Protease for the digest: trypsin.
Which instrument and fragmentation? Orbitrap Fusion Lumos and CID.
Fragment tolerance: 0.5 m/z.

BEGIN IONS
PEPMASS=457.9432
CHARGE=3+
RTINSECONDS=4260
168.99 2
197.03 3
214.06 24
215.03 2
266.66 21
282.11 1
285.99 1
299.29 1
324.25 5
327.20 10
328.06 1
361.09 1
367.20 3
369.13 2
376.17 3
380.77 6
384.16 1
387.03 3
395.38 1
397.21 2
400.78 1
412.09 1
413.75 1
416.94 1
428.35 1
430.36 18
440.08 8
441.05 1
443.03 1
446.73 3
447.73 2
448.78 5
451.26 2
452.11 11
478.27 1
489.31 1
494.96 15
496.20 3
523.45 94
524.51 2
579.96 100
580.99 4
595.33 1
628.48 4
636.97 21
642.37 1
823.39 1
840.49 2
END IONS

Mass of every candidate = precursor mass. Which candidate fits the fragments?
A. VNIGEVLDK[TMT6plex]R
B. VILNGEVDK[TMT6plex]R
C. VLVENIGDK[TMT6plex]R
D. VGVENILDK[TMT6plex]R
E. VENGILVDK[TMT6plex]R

A

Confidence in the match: very high
Annotated peaks:
mz,ion
579.96,y8^2+
523.45,y7^2+
214.06,b2
636.97,y9^2+
266.66,y2^2+
430.36,y5^2+
494.96,y6^2+
452.11,precursor-H2O^3+
327.20,b3
380.77,y4^2+
367.20,b4-NH3
387.03,y8^3+
197.03,b2-NH3